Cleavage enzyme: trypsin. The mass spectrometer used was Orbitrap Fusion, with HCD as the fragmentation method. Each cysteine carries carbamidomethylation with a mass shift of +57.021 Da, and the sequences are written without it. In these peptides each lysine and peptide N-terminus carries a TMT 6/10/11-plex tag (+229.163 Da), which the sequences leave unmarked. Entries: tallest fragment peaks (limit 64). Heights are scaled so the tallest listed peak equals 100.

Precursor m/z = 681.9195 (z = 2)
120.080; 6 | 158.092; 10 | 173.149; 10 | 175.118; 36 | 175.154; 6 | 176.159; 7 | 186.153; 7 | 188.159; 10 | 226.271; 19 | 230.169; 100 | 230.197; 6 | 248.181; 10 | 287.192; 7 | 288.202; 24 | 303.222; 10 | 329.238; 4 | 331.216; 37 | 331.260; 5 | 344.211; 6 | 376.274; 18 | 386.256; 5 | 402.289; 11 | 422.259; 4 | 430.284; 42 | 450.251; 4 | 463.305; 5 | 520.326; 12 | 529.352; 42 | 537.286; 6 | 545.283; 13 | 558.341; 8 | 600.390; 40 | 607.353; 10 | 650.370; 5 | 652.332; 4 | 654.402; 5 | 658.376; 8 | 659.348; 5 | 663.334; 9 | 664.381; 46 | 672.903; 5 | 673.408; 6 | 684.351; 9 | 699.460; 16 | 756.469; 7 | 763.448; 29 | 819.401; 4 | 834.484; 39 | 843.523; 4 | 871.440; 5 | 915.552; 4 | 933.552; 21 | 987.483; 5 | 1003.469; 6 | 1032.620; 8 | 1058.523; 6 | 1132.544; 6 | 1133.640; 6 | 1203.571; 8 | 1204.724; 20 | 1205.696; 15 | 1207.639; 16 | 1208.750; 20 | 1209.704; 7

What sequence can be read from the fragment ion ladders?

The precursor ion (m/z 681.9195, charge 2+) has a neutral mass of 1361.824 Da.

y series from the C-terminal end, starting value H2O + H+ (19.018):
y1 376.274: +357.256 = K(+229.16)
y2 463.305: +87.031 = S
y3 520.326: +57.021 = G
y4 607.353: +87.027 = S
y5 664.381: +57.028 = G
y6 763.448: +99.067 = V
y7 834.484: +71.036 = A
y8 933.552: +99.068 = V
y9 1032.620: +99.068 = V
Intact peptide (MH+) less the final y ion: 330.21 = T with the terminal +229.16

b series, read from the N-terminus, starting from a proton (1.007):
b1 331.216: +330.209 = T with the terminal +229.16
b2 430.284: +99.068 = V
b3 529.352: +99.068 = V
b4 600.390: +71.038 = A
b5 699.460: +99.070 = V

This spectrum was matched to TVVAVGSGSK, which has a computed mass of 1361.828 Da.

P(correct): 99%
Fragment assignments:
- 230.169: intact tag
- 303.222: a1
- 331.216: b1
- 376.274: y1
- 402.289: a2
- 430.284: b2
- 463.305: y2
- 520.326: y3
- 529.352: b3
- 600.390: b4
- 607.353: y4
- 664.381: y5
- 673.408: precursor-NH3(2+)
- 699.460: b5
- 763.448: y6
- 834.484: y7
- 933.552: y8
- 1032.620: y9